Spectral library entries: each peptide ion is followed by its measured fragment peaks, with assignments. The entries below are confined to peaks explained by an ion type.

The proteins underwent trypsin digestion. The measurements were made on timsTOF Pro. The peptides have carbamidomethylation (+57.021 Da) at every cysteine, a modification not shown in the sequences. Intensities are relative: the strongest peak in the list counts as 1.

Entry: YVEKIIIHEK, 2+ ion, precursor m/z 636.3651
235.141 | 0.32 (a2+); 258.137 | 0.20 (y2-H2O+); 263.134 | 0.18 (b2+); 413.210 | 0.96 (y3+);
432.268 | 0.10 (y7-NH3++); 470.289 | 0.26 (VEKI internal); 484.304 | 0.14 (EKII internal); 496.301 | 0.09 (y8-H2O++);
496.799 | 0.13 (y8-NH3++); 505.300 | 0.14 (y8++); 520.269 | 0.08 (b4+); 526.290 | 0.22 (y4+);
554.845 | 0.07 (y9++); 563.305 | 0.11 (b9++); 615.344 | 0.13 (b5-H2O+); 621.363 | 0.11 (y5-H2O+);
633.354 | 0.23 (b5+); 639.372 | 0.48 (y5+); 734.436 | 0.08 (y6-H2O+); 746.425 | 0.22 (b6+);
752.454 | 1.00 (y6+); 859.525 | 0.27 (b7+); 863.548 | 0.10 (y7-NH3+); 880.554 | 0.40 (y7+);
996.581 | 0.08 (b8+); 1009.590 | 0.76 (y8+); 1108.651 | 0.14 (y9+)
Est. probability: 0.99

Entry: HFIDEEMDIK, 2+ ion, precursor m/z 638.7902
257.144 | 0.13 (a2+); 285.130 | 0.35 (b2+); 375.221 | 0.14 (y3+); 380.200 | 0.13 (b3-H2O+);
398.209 | 0.18 (b3+); 505.222 | 0.16 (FIDE internal); 513.242 | 0.20 (b4+); 629.793 | 0.41 (precursor-H2O++);
642.288 | 0.18 (b5+); 764.336 | 0.34 (y6+); 771.324 | 0.58 (b6+); 879.368 | 0.51 (y7+);
902.357 | 0.32 (b7+); 992.450 | 1.00 (y8+); 1017.383 | 0.98 (b8+); 1130.473 | 0.21 (b9+)
Est. probability: 0.99

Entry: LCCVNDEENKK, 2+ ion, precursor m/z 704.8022
274.124 | 0.10 (b2+); 533.209 | 0.32 (b4+); 534.176 | 0.10 (CCVN internal); 568.255 | 0.31 (y9++);
629.329 | 0.11 (y5-H2O+); 639.755 | 0.41 (y10-NH3++); 647.327 | 0.14 (y5+); 648.259 | 1.00 (y10++);
696.289 | 0.14 (precursor-NH3++); 696.794 | 0.22 (precursor-NH3++ isotope); 762.282 | 0.28 (b6+); 762.350 | 0.22 (y6+);
859.353 | 0.10 (y7-NH3+); 876.397 | 0.67 (y7+); 975.461 | 0.33 (y8+); 1118.456 | 0.23 (y9-NH3+);
1135.500 | 0.52 (y9+)
Est. probability: 0.99

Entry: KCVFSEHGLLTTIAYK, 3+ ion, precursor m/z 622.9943
310.171 | 0.23 (y2+); 381.213 | 0.47 (y3+); 387.216 | 0.22 (TTIA internal); 444.705 | 0.28 (b7++);
473.206 | 0.70 (b8++); 521.235 | 0.23 (b9-NH3++); 529.751 | 0.63 (b9++); 558.816 | 0.49 (y10++);
577.780 | 0.17 (b10-NH3++); 586.289 | 0.46 (b10++); 595.332 | 0.53 (y5+); 617.317 | 0.18 (precursor-NH3+++);
627.805 | 0.24 (b11-H2O++); 636.817 | 0.29 (b11++); 678.329 | 1.00 (b12-H2O++); 687.346 | 0.28 (b12++);
687.841 | 0.30 (b12++ isotope); 696.382 | 0.49 (y6+); 723.336 | 0.19 (a6+); 740.394 | 0.30 (y13++);
751.333 | 0.85 (b6+); 789.913 | 0.47 (y14++); 809.461 | 0.97 (y7+); 869.932 | 0.72 (y15++);
979.571 | 0.74 (y9+); 1171.577 | 0.21 (b10+)
Est. probability: 0.99